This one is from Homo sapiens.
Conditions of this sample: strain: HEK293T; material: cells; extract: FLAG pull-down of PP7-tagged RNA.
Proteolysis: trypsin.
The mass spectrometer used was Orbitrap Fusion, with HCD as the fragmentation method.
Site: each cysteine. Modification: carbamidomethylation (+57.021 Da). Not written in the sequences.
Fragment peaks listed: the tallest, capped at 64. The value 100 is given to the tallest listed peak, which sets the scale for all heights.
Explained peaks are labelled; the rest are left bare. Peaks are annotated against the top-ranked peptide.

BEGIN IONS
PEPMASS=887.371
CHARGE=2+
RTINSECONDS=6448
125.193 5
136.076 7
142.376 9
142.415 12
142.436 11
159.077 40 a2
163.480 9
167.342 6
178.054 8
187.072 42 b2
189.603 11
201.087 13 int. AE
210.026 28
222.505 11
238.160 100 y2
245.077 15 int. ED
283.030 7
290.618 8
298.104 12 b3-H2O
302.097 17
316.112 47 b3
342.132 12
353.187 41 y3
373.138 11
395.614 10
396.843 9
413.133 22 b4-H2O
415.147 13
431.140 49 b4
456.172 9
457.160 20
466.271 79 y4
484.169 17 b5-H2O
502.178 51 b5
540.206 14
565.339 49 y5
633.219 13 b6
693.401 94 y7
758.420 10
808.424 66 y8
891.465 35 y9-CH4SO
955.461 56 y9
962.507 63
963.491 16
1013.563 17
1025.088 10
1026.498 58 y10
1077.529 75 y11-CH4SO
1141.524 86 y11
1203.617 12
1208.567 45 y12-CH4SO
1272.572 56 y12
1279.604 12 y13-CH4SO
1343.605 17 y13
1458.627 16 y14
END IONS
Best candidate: DAEDAMDAM(+15.99)DGAVLDGR(+6.02) [confident, 99%]
Monoisotopic mass: 1772.7289 Da
Bond coverage: 13 of 16
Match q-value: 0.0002
Protein match: Serine/arginine-rich splicing factor 2 (SRSF2, Q01130)
Residues: 67-83
Species: Homo sapiens
Precursor neutral mass: 1772.727 Da
Order not shown by the fragments: D1-A2, G11-A12, G16-R17